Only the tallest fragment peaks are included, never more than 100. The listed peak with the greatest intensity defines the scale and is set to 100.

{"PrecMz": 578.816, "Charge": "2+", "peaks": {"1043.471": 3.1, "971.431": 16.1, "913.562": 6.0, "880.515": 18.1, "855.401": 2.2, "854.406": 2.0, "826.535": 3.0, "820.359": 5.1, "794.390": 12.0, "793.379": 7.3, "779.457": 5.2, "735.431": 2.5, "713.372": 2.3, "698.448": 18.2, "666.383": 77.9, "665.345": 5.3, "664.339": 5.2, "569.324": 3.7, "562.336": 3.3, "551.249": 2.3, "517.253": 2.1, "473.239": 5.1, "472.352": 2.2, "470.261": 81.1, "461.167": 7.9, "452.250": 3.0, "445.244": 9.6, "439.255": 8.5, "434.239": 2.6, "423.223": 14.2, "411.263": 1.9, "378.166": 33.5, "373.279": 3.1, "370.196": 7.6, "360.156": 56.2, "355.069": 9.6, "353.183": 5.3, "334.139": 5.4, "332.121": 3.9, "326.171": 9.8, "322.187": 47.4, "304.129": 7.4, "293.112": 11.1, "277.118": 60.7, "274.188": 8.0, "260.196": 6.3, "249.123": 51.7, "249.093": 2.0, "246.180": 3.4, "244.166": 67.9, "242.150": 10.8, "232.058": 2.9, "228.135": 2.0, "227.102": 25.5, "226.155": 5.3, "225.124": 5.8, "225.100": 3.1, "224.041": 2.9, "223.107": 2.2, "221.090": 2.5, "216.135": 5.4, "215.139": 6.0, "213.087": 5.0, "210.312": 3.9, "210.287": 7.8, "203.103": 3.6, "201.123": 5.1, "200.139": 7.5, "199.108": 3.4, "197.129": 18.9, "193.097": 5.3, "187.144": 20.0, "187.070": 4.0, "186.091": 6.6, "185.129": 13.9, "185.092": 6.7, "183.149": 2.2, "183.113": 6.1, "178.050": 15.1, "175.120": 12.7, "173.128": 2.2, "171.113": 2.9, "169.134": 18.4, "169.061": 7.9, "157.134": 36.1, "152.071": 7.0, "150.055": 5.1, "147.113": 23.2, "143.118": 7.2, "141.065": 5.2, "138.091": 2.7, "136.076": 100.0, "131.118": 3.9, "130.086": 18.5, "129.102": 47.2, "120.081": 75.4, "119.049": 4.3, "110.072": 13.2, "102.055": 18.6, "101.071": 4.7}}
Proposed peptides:
* FETIPVPEPK 99%
Mods: none; Matched intensity: 56%; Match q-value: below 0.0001; Protein: Putative NADP-dependent oxidoreductase YfmJ (yfmJ, O34812); Position in protein: 25-34; Order not fixed by the main ion series: F1-E2, P7-E8
Peak identities:
102.055 → imm. E
120.081 → imm. F
129.102 → y1-H2O
130.086 → y1-NH3
147.113 → y1
169.134 → internal PV-CO
187.144 → internal TI-CO
197.129 → internal PV
199.108 → internal PE-CO
215.139 → internal TI
226.155 → y2-H2O
227.102 → internal PE
244.166 → y2
249.123 → a2
277.118 → b2
326.171 → internal VPE
360.156 → b3-H2O
378.166 → b3
411.263 → internal TIPV
423.223 → internal PVPE
452.250 → y4-H2O
470.261 → y4
473.239 → b4-H2O
569.324 → y5
666.383 → y6
880.515 → y8

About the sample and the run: The origin of the sample is Bacillus subtilis subsp. subtilis str. 168. Sample conditions: strain: 168. The proteins had been digested by trypsin. These spectra were measured on Q Exactive.